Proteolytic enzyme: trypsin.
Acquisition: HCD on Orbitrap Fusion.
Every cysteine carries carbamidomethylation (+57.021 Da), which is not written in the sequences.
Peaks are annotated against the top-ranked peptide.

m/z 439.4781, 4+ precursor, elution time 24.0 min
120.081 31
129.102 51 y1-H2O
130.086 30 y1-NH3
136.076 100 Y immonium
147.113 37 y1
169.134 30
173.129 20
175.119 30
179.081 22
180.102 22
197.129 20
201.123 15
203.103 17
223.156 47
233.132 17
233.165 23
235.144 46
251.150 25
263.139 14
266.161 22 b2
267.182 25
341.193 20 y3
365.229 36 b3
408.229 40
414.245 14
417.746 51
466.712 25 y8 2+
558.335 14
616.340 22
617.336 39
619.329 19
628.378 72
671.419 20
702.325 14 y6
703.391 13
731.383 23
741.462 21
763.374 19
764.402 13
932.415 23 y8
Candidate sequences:
1. KHVPVYVTEDM(ox)VGHK, about even
Measured neutral mass: 1753.883 Da